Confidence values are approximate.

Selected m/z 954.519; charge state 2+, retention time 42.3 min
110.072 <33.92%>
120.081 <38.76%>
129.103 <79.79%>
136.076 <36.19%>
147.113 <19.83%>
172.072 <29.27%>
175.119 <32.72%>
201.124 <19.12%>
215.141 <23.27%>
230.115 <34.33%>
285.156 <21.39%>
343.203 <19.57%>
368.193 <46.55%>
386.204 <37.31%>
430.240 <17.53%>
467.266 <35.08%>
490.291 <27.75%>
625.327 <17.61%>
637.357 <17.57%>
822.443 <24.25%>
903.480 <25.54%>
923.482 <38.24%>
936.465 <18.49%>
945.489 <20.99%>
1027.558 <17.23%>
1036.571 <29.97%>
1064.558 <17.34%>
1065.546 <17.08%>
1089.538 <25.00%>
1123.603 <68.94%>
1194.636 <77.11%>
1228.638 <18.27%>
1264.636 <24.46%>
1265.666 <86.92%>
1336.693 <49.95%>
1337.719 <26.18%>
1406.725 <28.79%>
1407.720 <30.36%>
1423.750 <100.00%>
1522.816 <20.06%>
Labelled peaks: y1 +K = 147.11 | y4 +TEL = 490.29 | y5 +F = 637.36 | y7 +NA = 822.44 | y8 +T = 923.48 | y9 +L = 1036.57 | y10 +S = 1123.60 | y11 +A = 1194.64 | y12 +A = 1265.67 | y14 +SA = 1423.75 | y15 +V = 1522.82 | b2 +GN = 172.07 | b3 +I = 285.16 | b4 +T = 386.20 | y1-H2O = 129.10 | y14-NH3 = 1406.73 | b4-H2O = 368.19 | b5-H2O = 467.27 | b7-H2O = 625.33 | internal TV = 201.12 | internal IT = 215.14 | internal SAA = 230.12 | F immonium = 120.08 | y14-NH3 iso1 = 1407.72
Leading candidate: GNITVSAAASLTNAFTELK
P(correct): 99%
Mods: none | Formula: C83H138N22O29 | Theoretical neutral mass: 1907.0000 Da | Matched intensity: 70% | Cleavages seen: 13 of 18 | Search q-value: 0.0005 | Protein match: Molybdenum ABC transporter, periplasmic molybdenum-binding protein (modA, Q72FN6) | Position in protein: 43-61 | Organism: Nitratidesulfovibrio vulgaris | Observed mass: 1907.023 Da | Termini: one end was not made by the enzyme | Residues whose order the peaks leave open: G1-N2, S6-A7, N13-A14, T16-L18

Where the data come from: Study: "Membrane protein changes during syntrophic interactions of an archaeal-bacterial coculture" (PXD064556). The study's record names Nitratidesulfovibrio vulgaris str. Hildenborough and Methanococcus maripaludis S2. Recorded for this sample: material: whole cells; medium: CCMA medium, anaerobic, 37 °C; time: stationary phase. Digestion was done with trypsin. The measurements used Orbitrap Exploris 480 as the mass spectrometer and HCD for fragmentation.